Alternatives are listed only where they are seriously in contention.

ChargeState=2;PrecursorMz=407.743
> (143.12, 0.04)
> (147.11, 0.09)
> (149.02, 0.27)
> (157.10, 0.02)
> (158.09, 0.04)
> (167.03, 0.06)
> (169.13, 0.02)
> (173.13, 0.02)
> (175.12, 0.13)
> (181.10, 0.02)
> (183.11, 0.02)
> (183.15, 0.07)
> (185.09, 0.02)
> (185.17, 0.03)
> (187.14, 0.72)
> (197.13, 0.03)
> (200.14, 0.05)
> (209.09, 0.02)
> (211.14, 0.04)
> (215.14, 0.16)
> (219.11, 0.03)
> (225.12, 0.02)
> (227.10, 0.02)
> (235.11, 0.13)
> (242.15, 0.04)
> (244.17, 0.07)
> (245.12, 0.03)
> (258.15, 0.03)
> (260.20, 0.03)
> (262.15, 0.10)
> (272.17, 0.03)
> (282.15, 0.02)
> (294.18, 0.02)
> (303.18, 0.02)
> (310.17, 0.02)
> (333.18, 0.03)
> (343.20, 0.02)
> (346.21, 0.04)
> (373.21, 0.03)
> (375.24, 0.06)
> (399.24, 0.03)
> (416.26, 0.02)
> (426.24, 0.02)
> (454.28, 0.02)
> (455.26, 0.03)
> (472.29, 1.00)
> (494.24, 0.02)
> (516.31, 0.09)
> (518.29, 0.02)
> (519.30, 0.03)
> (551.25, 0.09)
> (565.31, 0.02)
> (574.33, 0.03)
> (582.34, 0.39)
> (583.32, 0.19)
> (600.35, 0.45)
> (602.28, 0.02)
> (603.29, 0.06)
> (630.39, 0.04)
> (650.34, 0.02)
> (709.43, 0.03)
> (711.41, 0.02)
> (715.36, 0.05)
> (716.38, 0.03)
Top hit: TLQPLSR
Chance of being right: 0.99
Not ruled out: nothing close
Modifications: none
Formula: C35H63N11O11
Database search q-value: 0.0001
Protein: Pentatricopeptide repeat-containing protein 2, mitochondrial (Ptcd2, Q8R3K3)
Residues: 370-376
Taxon: Mus musculus
Neutral mass: 813.471 Da
Residues whose order the peaks leave open: T1-L2
Fragment ions:
ion	m/z
y1 +R	175.12
y2 +S	262.15
y3 +L	375.24
y4 +P	472.29
y5 +Q	600.35
b2 +TL	215.14
b3 +Q	343.20
y1-NH3	158.09
y2-NH3	245.12
y4-H2O	454.28
y4-NH3	455.26
y5-H2O	582.34
y5-NH3	583.32
b2-H2O	197.13
a2	187.14
int(PL-CO)	183.15
int(PL)	211.14
int(LQ)	242.15
int(QPLS)	426.24

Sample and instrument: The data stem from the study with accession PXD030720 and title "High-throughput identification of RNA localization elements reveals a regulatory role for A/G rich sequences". The sample material stems from Mus musculus. The proteins had been digested by trypsin. The mass spectrometer was Q Exactive HF. Fragments with a clear isotope pattern were recalculated as singly charged ions.